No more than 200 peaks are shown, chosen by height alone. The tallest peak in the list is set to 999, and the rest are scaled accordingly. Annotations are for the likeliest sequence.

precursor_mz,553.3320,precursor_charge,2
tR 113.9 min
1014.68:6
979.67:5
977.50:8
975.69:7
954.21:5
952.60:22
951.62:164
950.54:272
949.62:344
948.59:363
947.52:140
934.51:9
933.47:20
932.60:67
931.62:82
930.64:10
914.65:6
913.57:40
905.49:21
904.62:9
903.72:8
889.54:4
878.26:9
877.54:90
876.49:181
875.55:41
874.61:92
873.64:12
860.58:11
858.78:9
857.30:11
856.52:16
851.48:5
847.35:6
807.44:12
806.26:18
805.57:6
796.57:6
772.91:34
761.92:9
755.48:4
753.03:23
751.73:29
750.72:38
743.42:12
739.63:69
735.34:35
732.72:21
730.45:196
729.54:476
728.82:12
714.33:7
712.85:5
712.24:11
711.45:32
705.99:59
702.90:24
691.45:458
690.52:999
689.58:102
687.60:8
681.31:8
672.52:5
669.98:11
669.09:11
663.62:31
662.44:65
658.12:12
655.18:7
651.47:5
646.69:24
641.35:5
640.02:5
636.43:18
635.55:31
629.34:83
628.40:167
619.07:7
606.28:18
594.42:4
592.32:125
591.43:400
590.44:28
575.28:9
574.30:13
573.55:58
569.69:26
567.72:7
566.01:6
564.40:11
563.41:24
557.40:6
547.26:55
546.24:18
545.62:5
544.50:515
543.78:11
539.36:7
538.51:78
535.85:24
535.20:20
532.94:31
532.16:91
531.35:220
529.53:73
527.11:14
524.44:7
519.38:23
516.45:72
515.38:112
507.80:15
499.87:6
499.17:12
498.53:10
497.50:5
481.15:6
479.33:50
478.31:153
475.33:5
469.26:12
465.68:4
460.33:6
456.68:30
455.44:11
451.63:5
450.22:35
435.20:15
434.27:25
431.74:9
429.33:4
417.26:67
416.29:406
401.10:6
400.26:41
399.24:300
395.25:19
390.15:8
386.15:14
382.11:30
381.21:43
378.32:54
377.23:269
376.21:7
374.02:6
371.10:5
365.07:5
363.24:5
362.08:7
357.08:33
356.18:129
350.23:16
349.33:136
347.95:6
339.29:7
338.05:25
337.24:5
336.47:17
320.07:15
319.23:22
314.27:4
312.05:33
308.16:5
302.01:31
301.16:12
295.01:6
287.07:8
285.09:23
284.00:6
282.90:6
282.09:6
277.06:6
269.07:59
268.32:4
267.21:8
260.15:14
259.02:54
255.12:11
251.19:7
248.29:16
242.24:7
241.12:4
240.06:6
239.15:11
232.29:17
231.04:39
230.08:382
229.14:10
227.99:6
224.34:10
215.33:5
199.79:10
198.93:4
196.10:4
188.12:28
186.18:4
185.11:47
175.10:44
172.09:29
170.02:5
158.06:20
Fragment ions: 690.52 is b4 | 544.50 is parent-18(2+) | 729.54 is y7 | 691.45 is b4 iso1 | 416.29 is y4 | 591.43 is b3 | 399.24 is y4-17 | 377.23 is b1 | 730.45 is y7 iso1 | 628.40 is y6 | 478.31 is b2 | 349.33 is a1 | 592.32 is b3 iso1 | 515.38 is y5 | 874.61 is b6 | 629.34 is y6 iso1 | 931.62 is b7 | 417.26 is y4 iso1 | 378.32 is b1 iso1 | 479.33 is b2 iso1 | 175.10 is y1 | 400.26 is y4-17 iso1 | 875.55 is b6 iso1 | 913.57 is b7-18 | 711.45 is y7-18 | 563.41 is a3 | 319.23 is y3 | 914.65 is b7-18 iso1
ID: (tmt)-FTLVPSGR
Reliability: 99%
Alternative assignments: none in contention
Explained intensity: 51%; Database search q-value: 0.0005; Organism: Homo sapiens; Neutral mass: 1104.649 Da

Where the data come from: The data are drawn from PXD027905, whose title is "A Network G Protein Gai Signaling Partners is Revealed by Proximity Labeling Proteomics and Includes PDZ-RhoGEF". The sample was obtained from Homo sapiens. Peptides were produced with trypsin as the protease. Instrument: Orbitrap Fusion; fragmentation: CID. Low-resolution MS/MS; allow 0.5 m/z on fragment masses.